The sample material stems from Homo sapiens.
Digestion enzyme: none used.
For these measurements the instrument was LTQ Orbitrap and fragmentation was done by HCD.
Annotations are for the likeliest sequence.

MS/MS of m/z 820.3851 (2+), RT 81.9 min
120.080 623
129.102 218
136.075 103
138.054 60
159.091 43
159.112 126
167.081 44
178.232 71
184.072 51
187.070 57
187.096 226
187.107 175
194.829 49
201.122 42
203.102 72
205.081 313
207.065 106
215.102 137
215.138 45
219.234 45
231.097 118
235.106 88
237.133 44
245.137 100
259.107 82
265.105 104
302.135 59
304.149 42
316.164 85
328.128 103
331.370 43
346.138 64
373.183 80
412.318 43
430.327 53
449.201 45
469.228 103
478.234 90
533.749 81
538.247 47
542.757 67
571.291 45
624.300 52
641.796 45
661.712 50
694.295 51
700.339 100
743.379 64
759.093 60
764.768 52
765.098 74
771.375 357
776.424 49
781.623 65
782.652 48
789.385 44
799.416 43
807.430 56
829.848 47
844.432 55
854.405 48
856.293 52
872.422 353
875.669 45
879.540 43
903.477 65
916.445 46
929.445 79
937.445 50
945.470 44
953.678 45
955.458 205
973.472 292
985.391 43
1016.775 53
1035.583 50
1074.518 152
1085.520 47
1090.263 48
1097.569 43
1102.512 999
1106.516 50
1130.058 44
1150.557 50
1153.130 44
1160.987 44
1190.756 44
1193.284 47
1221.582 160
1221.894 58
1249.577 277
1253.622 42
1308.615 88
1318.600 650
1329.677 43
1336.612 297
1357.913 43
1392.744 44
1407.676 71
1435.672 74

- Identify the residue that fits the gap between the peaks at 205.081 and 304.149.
  The step is 99.068; valine (V) has residue mass 99.068 and matches it.

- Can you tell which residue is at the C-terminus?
  Alanine, i.e. A.

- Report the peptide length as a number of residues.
  A total of 15 residues.

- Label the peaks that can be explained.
  1102.512: b10, 1318.600: b12-H2O, 120.080: imm F, 771.375: b7, 872.422: b8, 205.081: y2, 1336.612: b12, 973.472: b9, 1249.577: b11, 955.458: b9-H2O, 187.107: int SV, 1221.582: a11, 1074.518: a10, 215.102: int VD, 159.112: int SV-CO, 231.097: int TE, 700.339: b6, 478.234: b9-H2O++, 1308.615: a12, 235.106: int FS, 1435.672: b13, 203.102: int TT, 1407.676: a13, 542.757: b10-H2O++, 743.379: a7, 302.135: int EAT, 187.070: y2-H2O, 844.432: a8, 854.405: b8-H2O, 538.247: y5, 449.201: int FSVD, 571.291: b5, 945.470: a9, 304.149: y3

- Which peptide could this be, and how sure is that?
  [Gln->pyro-Glu]-QGVFREATTEFSVDA (high)